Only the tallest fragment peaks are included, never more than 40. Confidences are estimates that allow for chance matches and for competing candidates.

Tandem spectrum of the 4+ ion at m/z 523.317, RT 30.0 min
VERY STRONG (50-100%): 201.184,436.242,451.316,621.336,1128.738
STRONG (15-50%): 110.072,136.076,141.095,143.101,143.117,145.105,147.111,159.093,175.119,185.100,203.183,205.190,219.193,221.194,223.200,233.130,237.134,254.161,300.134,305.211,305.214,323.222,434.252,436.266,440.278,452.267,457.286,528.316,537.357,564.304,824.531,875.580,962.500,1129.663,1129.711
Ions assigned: 451.316 y1, 875.580 y5, 1128.738 y7, 564.304 b2, 621.336 b3, 305.211 whole tag
Candidates, best first:
  [iTRAQ8plex]-MQGILDPRPTIIK[iTRAQ8plex]	90%
Modified residues: an iTRAQ 8-plex tag on the N-terminus and an iTRAQ 8-plex tag on K13
Calculated mass: 2089.2543 Da
Matched intensity: 25%
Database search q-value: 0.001
From protein: MoaB/Mog domain-containing protein (GPHN, A0ABI8A6I7)
Residues: 738-750

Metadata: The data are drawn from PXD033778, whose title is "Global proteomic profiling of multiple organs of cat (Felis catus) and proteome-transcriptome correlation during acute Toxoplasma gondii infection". Sample species: Felis catus. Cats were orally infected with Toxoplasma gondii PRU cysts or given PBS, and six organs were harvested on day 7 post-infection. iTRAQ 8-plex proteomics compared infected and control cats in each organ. Sample conditions: time: 7 days post-infection. The peptides come from proteins digested with trypsin. Instrument of acquisition: TripleTOF 5600.